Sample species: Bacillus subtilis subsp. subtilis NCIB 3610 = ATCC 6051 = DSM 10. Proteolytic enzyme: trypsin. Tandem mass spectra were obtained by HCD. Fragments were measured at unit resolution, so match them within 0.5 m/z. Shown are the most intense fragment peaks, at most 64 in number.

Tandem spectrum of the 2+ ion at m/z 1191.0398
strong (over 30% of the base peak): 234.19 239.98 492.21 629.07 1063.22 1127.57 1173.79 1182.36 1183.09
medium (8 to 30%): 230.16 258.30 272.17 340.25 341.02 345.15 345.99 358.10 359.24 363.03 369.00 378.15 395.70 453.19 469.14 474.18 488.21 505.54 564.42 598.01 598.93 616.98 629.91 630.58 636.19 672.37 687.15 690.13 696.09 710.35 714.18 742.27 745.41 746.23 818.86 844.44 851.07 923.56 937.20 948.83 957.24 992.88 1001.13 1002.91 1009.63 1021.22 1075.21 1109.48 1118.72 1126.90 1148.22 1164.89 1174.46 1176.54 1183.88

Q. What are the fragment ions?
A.
a2 230.16
y2 234.19
b2-H2O 239.98
b3-H2O 341.02
y3-H2O 345.15
b3 359.24
y3 363.03
b4-H2O 469.14
y4-H2O 474.18
y4 492.21
y5 629.07
y5 isotope 629.91
y6 742.27
b6 or y12++ 745.41
y13++ 818.86
b9 1176.54
precursor-H2O++ 1182.36

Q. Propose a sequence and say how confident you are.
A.
1. EQTQEEFFHTFNTLHEESK (99%)

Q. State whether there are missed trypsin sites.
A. Zero.

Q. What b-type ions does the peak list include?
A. b3 and b9.

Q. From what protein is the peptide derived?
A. Chromosomal replication initiator protein DnaA (dnaA, P05648), residues 223 to 241.